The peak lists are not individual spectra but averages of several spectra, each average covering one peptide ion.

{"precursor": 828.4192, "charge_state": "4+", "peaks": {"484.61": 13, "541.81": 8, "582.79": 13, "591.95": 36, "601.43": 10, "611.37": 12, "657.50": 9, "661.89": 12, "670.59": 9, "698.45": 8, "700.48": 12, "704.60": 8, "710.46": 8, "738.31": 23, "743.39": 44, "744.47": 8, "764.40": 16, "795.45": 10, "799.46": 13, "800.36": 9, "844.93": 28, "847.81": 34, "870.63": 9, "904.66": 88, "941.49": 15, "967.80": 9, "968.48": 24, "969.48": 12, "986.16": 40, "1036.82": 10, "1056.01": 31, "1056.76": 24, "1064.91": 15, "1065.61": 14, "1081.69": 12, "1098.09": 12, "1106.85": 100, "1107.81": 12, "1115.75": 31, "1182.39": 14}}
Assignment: [TMT6plex]-LGFGC[Carbamidomethyl]M[Oxidation]GLTGTYNAPLGDEAVAAVVAHAFR - 0.99
Theoretical neutral mass: 3309.6477 Da
Backbone bonds with an ion: 13 of 29
Order taken from the database: L1-C5, M6-G7, A14-V21, A26-R30
Ion assignments:
b9++	591.95
y5	601.43
y6	700.48
b5	764.40
y7	799.46
y17++	847.81
y8	870.63
y18++	904.66
y9	941.49
b7	968.48
b7 iso1	969.48
y19++	986.16
y20++	1036.82
y21-H2O++	1056.01
y21++	1064.91
b8	1081.69
y22++	1115.75

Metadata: The sample comes from Zea mays. These are CID spectra. MS2 resolution: low (0.5 m/z tolerance).